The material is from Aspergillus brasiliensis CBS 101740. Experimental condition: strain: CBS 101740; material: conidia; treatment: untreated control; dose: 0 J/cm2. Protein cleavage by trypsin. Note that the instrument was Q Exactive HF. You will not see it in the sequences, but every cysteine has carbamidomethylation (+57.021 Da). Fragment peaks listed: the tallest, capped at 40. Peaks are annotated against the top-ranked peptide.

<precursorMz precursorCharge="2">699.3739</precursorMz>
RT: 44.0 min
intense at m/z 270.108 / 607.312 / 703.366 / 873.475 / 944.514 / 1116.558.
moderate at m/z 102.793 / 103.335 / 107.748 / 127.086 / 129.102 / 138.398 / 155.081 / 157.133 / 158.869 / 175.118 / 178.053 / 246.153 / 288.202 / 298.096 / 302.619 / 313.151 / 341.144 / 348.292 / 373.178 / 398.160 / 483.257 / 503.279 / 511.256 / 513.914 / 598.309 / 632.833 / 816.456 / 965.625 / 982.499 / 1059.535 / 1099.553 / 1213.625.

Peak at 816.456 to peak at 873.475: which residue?
The match is glycine (G): gap 57.019, residue mass 57.021.

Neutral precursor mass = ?
With 1.00728 as the proton mass, (m/z − 1.00728) × 2 = 1396.733 Da.

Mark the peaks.
y12++: 607.312
y8+: 873.475
y6+: 703.366
int(PGD): 270.108
y11+: 1116.558
y9+: 944.514
int(PG): 155.081
int(APGD): 341.144
y1+: 175.118
y7+: 816.456
y10+: 1059.535
y11-NH3+: 1099.553
a2+: 157.133
y12+: 1213.625
y2+: 246.153
y12-H2O++: 598.309
int(PG-CO): 127.086

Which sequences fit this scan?
LAPGDAGITNEIAR
Match confidence: secure, 99%

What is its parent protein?
peptidylprolyl isomerase (ASPBRDRAFT_548344, A0A1L9ULU1), residues 339 to 352.

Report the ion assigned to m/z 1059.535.
m/z 1059.535 = y10+; the last 10 residues (DAGITNEIAR), charge 1+.

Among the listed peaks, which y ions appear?
y1, y2, y6, y7, y8, y9, y10, y11 and y12.